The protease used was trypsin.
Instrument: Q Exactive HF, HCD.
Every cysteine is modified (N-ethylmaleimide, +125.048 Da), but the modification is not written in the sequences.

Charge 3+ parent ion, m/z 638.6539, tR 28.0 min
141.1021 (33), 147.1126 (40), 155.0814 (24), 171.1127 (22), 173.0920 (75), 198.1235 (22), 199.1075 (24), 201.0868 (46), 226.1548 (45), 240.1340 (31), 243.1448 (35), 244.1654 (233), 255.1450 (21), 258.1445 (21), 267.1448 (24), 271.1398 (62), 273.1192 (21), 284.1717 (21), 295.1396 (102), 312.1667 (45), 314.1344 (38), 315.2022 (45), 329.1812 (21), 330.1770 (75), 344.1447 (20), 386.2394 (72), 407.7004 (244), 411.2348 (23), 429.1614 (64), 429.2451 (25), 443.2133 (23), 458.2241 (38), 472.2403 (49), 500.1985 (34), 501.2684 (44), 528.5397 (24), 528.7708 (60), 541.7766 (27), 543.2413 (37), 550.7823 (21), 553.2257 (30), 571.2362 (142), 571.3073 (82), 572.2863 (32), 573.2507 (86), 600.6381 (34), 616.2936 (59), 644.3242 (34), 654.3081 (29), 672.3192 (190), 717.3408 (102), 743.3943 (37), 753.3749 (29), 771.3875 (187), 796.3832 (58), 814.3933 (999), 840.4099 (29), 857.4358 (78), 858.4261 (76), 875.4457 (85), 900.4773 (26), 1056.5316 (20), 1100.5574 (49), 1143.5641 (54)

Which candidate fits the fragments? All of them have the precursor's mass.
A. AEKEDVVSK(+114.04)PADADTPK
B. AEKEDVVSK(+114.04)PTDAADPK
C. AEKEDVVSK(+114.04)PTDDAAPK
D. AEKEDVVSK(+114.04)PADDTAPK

Best fit: C
b and y ions with a match: 19 for A, 21 for B, 23 for C and 20 for D.

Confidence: near certain
Peak labels:
- y(1), 147.1126
- PT-CO internal, 171.1127
- a(2), 173.0920
- PT internal, 199.1075
- b(2), 201.0868
- y(2)-H2O, 226.1548
- AAP internal, 240.1340
- y(2), 244.1654
- EK internal, 258.1445
- SK(+114.04)-H2O internal, 312.1667
- PTD internal, 314.1344
- y(3), 315.2022
- b(3), 329.1812
- SK(+114.04) internal, 330.1770
- EDV internal, 344.1447
- y(4), 386.2394
- y(8)^2, 407.7004
- VSK(+114.04)-H2O internal, 411.2348
- PTDD internal, 429.1614
- VSK(+114.04) internal, 429.2451
- EDVV internal, 443.2133
- b(4), 458.2241
- KEDV internal, 472.2403
- PTDDA internal, 500.1985
- y(5), 501.2684
- y(9)^2, 528.7708
- b(9)-H2O^2, 541.7766
- b(9)^2, 550.7823
- PTDDAA internal, 571.2362
- y(10)^2, 572.2863
- b(5), 573.2507
- y(6), 616.2936
- a(6), 644.3242
- b(6)-H2O, 654.3081
- b(6), 672.3192
- y(7), 717.3408
- a(7), 743.3943
- b(7)-H2O, 753.3749
- b(7), 771.3875
- y(8)-H2O, 796.3832
- y(8), 814.3933
- b(8)-H2O, 840.4099
- y(15)^2, 857.4358
- b(8), 858.4261
- y(9), 1056.5316
- b(9), 1100.5574
- y(10), 1143.5641